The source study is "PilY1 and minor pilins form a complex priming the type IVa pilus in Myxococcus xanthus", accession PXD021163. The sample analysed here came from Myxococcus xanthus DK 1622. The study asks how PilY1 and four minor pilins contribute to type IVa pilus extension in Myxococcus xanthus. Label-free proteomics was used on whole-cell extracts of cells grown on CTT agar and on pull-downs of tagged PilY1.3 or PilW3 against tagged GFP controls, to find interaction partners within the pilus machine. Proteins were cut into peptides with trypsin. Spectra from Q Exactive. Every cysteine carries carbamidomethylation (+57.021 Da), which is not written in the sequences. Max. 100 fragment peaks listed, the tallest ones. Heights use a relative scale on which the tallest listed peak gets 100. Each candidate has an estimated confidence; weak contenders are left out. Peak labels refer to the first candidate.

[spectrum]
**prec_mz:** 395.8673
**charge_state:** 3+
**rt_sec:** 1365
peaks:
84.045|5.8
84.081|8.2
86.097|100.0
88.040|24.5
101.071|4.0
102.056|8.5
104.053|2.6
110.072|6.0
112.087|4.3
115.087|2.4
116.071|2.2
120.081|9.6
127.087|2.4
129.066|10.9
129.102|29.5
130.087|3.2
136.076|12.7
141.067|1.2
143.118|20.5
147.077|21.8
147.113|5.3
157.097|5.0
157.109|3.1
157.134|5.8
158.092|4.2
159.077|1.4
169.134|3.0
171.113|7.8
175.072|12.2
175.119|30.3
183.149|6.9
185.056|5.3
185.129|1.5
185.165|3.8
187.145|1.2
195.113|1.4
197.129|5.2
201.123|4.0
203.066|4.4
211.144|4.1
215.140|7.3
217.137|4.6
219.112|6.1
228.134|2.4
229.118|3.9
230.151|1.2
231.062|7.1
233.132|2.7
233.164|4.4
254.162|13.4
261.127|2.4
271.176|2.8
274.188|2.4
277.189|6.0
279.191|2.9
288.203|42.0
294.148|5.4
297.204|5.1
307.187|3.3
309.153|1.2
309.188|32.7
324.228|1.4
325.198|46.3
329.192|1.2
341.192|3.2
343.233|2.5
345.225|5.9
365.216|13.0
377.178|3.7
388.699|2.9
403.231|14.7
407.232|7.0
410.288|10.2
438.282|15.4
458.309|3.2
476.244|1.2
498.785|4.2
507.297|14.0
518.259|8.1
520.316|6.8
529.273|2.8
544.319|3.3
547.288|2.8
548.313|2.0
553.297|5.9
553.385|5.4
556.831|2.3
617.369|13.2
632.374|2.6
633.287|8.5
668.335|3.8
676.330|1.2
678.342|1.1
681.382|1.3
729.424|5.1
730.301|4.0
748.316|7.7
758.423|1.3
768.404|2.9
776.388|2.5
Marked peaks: y1 at 175.119; y2 at 288.203; y3 at 403.231; y4 at 518.259; y5 at 633.287; y6 at 748.316; b2 at 254.162; b3 at 325.198; b4 at 438.282; b6 at 668.335; y1-H2O at 157.109; y1-NH3 at 158.092; y2-NH3 at 271.176; y6-H2O at 730.301; b3-H2O at 307.187; a3 at 297.204; a4 at 410.288; L/I immonium at 86.097; D immonium at 88.040; R-NH3 immonium at 112.087
Match: RPALDDDDLR
Chance of being right: 0.99
Other candidates: none
Modified residues: none; Formula: C48H80N16O19; Monoisotopic mass: 1184.5786 Da; Precursor error: +1.3 ppm; Backbone bonds with an ion: 8 of 9; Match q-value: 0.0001; Protein match: PEGA domain-containing protein (MXAN_5743, Q1D0E3); Species: Myxococcus xanthus; Observed mass: 1184.580 Da; Order not shown by the fragments: R1-P2